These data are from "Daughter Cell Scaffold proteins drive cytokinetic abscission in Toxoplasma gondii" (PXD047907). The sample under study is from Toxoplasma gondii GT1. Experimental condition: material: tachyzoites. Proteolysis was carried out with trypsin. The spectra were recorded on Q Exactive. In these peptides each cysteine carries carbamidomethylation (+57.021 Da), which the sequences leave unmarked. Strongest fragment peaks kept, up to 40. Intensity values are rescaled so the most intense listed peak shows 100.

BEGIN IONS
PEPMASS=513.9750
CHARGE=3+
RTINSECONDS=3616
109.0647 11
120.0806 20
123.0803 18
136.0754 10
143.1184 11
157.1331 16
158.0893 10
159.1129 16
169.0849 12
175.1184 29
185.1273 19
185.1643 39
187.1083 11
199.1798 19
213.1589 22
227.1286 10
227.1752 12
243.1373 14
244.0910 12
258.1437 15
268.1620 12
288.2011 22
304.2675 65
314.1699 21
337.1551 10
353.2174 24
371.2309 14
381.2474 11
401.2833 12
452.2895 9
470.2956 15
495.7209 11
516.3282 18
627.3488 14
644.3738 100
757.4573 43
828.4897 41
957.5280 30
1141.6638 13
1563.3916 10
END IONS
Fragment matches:
175.1184	y1
288.2011	y2
401.2833	y3
644.3738	y5
757.4573	y6
828.4897	y7
957.5280	y8
1141.6638	y10
213.1589	b2
470.2956	b5
158.0893	y1-17
627.3488	y5-17
381.2474	b4-18
452.2895	b5-18
185.1643	a2
157.1331	internal AL-28
159.1129	internal VS-28
185.1273	internal AL
187.1083	internal VS
199.1798	internal IL-28
227.1752	internal IL
244.0910	internal EN
258.1437	internal SVA
314.1699	internal ALE
Assignment: IVSVALEALENILR
Certainty: 0.99
Chemical formula: C69H122N18O21; Mass error: -0.0 ppm; Protein: Importin subunit alpha (TGGT1_252290, A0A125YIC7); Protein's organism: Toxoplasma gondii; Precursor neutral mass: 1538.903 Da